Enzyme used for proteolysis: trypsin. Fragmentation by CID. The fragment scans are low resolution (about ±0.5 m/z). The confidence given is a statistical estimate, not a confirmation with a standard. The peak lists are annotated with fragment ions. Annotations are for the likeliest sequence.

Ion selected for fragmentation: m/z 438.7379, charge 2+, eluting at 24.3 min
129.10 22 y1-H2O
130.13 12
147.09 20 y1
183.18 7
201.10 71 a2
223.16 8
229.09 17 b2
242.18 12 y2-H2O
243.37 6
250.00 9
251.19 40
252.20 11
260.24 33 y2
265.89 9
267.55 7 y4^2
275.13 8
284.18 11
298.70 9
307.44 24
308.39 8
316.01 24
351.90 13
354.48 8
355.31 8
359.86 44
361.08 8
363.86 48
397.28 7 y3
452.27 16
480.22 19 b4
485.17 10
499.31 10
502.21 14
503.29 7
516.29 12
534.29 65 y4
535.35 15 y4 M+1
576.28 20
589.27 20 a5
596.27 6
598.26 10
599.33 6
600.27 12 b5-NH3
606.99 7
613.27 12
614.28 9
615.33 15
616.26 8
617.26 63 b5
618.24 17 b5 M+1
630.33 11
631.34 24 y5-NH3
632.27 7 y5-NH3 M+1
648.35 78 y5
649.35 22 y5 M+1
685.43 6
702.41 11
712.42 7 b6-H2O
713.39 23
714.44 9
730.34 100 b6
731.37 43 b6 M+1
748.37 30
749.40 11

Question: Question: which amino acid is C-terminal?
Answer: That is lysine (K).

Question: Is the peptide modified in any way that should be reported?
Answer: No modifications to list.

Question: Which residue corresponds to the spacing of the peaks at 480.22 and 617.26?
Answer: Gap of 137.04 observed, consistent with residue mass 137.06 for histidine (H).

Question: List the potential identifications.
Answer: DLNHHLK, probability 0.98

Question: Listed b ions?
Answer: b2, b4, b5 and b6.

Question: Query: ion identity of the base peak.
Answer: m/z 730.34 is due to b6, that is, the first 6 residues (DLNHHL), charge 1+.

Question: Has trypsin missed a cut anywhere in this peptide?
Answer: The peptide contains none.

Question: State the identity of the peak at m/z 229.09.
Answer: m/z 229.09: b2, the first 2 residues (DL), charge 1+.